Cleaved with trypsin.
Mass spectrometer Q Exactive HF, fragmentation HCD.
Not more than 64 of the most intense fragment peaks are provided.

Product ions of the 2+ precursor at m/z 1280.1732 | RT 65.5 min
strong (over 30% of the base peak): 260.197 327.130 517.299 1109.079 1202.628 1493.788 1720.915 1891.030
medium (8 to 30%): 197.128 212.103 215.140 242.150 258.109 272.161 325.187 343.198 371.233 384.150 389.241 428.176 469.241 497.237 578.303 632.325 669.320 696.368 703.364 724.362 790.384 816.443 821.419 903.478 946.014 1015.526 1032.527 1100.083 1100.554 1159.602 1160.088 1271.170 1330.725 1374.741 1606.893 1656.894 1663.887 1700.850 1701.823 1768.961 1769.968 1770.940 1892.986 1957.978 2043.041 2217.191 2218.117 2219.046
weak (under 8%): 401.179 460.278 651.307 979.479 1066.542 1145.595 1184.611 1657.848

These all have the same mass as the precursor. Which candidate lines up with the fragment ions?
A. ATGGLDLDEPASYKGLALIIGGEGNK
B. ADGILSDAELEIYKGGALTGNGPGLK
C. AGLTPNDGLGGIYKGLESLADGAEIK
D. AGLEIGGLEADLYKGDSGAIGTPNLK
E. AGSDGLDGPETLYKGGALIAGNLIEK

Choose C, AGLTPNDGLGGIYKGLESLADGAEIK.

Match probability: 99%
Identified fragments:
int(LT-H2O) 197.13
int(PN) 212.10
int(LT) 215.14
b3 242.15
int(GAE) 258.11
y2 260.20
int(GLT) 272.16
b4-H2O 325.19
int(PND) 327.13
b4 343.20
y3-H2O 371.23
int(PNDG) 384.15
y3 389.24
int(TPND) 428.18
y4 460.28
int(PNDGL) 497.24
y5 517.30
y6 632.33
b7-H2O 651.31
b7 669.32
y7 703.36
y8 816.44
b9-H2O 821.42
y9 903.48
y19^2+ 946.01
y10 1032.53
b12 1066.54
y22-H2O^2+ 1100.08
y22-NH3^2+ 1100.55
y22^2+ 1109.08
y11 1145.60
y23^2+ 1159.60
y12-H2O 1184.61
y12 1202.63
p-H2O^2+ 1271.17
y13 1330.73
y14 1493.79
y16 1663.89
y17 1720.92
y19 1891.03
b21 2043.04